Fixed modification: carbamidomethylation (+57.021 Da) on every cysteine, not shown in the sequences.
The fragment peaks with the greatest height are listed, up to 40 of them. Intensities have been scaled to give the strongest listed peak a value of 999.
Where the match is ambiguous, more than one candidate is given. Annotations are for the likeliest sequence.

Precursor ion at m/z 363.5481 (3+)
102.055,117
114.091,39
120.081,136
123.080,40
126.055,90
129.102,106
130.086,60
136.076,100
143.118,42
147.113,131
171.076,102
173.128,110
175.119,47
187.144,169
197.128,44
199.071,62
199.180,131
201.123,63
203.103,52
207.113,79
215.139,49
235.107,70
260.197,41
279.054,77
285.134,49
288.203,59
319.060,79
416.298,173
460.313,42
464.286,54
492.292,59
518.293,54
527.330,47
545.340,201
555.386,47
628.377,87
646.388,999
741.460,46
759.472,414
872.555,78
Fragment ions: 147.113 y1 +K | 416.298 y3 +LR | 545.340 y4 +E | 646.388 y5 +T | 759.472 y6 +I | 872.555 y7 +L | 129.102 y1-18 | 130.086 y1-17 | 527.330 y4-18 | 628.377 y5-18 | 741.460 y6-18 | 199.071 b2-18 | 102.055 a1 | 173.128 SL-28 internal | 187.144 IT-28 internal | 197.128 IT-18 internal | 201.123 SL internal | 215.139 IT internal
Possible identities:
* ESLITELRK, high, 99%
Elemental formula: C47H85N13O16; Calculated mass: 1087.6237 Da; Precursor mass error: -1.1 ppm; Stretches of unproven order: E1-S2, L7-R8

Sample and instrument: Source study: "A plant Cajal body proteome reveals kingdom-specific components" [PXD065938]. The material is from Nicotiana benthamiana. Experimental condition: material: leaf nuclear fractions and isolated Cajal bodies; extract: fluorescence-activated sorted nuclei and particles, crosslink reversed; method: label-free, Orbitrap Exploris 480, top20 HCD; pooled peak list. Protease for the digest: trypsin. These are deconvoluted peaks, so an ion of higher charge, the precursor included, can appear at its 1+ m/z.